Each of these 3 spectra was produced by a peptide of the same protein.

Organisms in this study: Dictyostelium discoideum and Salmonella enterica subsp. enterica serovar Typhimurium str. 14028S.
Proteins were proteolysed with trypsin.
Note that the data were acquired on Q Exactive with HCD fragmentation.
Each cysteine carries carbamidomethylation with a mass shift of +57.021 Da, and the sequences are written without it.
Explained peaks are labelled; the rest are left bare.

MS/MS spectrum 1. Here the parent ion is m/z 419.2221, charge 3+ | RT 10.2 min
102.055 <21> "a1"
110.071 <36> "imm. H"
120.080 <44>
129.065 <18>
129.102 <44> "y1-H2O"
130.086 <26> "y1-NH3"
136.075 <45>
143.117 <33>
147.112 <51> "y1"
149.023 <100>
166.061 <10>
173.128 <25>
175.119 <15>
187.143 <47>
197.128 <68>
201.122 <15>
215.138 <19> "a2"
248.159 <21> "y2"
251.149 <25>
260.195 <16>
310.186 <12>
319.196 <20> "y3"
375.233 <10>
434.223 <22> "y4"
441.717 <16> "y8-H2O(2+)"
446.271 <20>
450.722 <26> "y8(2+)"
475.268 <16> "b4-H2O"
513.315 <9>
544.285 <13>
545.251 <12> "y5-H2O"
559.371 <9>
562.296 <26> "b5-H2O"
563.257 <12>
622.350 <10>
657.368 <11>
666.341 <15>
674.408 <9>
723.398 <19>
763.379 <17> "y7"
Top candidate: EIIHSLEDATK
Certainty: near certain, 99%

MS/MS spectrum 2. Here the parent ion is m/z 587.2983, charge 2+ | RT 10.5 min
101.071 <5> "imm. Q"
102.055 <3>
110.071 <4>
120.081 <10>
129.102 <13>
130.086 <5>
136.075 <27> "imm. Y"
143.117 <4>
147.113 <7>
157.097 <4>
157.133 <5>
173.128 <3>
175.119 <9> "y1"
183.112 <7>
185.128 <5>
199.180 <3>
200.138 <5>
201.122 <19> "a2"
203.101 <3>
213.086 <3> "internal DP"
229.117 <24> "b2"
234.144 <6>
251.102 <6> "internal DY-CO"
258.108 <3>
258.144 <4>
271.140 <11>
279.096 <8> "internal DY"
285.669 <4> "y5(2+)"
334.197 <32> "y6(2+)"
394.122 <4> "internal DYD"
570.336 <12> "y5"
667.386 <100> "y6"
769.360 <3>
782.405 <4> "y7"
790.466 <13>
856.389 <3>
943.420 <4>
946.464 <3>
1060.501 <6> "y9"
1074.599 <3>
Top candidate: IDYDPPQVAR
Certainty: near certain, 99%

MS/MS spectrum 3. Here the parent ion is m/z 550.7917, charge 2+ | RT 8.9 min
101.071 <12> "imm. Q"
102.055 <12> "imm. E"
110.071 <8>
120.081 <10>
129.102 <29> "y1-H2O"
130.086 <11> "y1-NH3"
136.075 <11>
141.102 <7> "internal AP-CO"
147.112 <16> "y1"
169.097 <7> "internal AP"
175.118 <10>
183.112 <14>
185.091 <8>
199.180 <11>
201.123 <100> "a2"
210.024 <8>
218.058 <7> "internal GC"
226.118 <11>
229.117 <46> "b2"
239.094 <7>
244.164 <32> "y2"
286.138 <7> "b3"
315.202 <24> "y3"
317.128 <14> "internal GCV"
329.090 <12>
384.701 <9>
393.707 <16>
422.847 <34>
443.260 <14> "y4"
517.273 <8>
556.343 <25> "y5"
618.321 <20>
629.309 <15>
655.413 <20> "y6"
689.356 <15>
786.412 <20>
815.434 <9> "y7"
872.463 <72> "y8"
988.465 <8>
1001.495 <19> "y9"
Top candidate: VEGCVLQAPK
Certainty: near certain, 99%

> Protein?
Argonaut-like protein (agnA, Q7KWS3, Dictyostelium discoideum).

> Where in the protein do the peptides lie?
IDYDPPQVAR (281-290), VEGCVLQAPK (582-591), EIIHSLEDATK (787-797).

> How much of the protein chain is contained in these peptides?
3% of the protein: 31 of 979 residues.